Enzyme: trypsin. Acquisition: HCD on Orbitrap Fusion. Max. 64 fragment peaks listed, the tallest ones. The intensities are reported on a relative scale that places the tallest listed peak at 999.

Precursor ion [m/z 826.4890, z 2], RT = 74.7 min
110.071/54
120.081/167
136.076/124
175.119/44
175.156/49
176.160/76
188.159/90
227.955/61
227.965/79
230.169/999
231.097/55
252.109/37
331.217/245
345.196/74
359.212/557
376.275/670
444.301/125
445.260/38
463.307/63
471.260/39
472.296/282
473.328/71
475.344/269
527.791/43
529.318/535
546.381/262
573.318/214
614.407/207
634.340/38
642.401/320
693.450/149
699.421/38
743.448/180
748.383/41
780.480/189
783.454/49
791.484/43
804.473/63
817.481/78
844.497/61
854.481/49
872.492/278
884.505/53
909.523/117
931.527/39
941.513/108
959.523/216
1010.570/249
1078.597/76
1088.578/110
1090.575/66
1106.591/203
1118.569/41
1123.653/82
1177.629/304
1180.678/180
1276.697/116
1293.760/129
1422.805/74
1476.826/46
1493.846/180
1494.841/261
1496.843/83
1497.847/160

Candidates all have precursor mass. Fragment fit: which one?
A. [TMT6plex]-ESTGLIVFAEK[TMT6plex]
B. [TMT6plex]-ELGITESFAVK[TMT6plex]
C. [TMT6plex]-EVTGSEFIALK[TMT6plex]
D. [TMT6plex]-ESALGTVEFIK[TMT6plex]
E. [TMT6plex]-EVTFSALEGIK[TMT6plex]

[TMT6plex]-ELGITESFAVK[TMT6plex], choice B. Matching the b and y ions to the spectrum gives 4 for A, 20 for B, 4 for C, 4 for D and 6 for E.

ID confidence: confident
Peak identities: intact tag = 230.169; y1 = 376.275; b1 = 359.212; b3 = 529.318; b4 = 642.401; b9 = 1177.629; b2 = 472.296; b6 = 872.492; y2 = 475.344; y3 = 546.381; y7 = 1010.570; a1 = 331.217; b7 = 959.523; a4 = 614.407; b8 = 1106.591; y5 = 780.480; y9 = 1180.678; b5 = 743.448; imm. F = 120.081; y4 = 693.450; y10 = 1293.760; a2 = 444.301; y6 = 909.523; b10 = 1276.697; b8-18 = 1088.578; b7-18 = 941.513; y8 = 1123.653; precursor-18(2+) = 817.481; a8 = 1078.597; a6 = 844.497; internal TE = 231.097; b6-18 = 854.481; a7 = 931.527